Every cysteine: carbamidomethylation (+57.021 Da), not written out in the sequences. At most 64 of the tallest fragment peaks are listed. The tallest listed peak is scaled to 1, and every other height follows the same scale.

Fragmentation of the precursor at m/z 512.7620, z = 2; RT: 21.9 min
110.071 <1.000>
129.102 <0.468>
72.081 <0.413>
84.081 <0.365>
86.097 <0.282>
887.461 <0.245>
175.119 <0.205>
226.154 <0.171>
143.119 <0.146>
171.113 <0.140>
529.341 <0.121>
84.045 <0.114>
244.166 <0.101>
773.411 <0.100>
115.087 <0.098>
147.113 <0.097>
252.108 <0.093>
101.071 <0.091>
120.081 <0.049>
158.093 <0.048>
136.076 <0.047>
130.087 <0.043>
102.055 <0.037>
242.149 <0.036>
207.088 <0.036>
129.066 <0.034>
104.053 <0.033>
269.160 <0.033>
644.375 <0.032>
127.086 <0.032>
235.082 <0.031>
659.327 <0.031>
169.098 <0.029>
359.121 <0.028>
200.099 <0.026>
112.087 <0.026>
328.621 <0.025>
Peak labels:
m/z 175.12: y1+ +R
m/z 529.34: y4+ +LQI
m/z 644.38: y5+ +D
m/z 773.41: y6+ +E
m/z 887.46: y7+ +N
m/z 252.11: b2+ +HN
m/z 158.09: y1-NH3+
m/z 235.08: b2-NH3+
m/z 242.15: internal-LQ
m/z 359.12: internal-NED
m/z 84.05: imm E-H2O
m/z 86.10: imm L/I
m/z 101.07: imm Q
m/z 102.06: imm E
m/z 110.07: imm H
m/z 112.09: imm R-NH3
Candidate: HNEDLQIR
Estimated probability: 99%
Also possible: -
Mods: none
Formula: C42H69N15O15
Calculated monoisotopic mass: 1023.5098 Da
Precursor mass error: -0.3 ppm
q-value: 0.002
Protein: SKICH domain-containing protein (DPMN_079721, A0A9D3YPI9)
Order not shown by the fragments: L5-I7

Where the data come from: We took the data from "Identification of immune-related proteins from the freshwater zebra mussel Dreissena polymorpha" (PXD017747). The sample derives from Dreissena polymorpha. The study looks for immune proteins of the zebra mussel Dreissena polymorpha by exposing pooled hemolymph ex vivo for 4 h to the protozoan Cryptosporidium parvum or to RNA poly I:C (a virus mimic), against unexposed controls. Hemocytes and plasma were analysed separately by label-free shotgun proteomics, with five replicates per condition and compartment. Proteolysis: trypsin. Instrument: Q Exactive HF.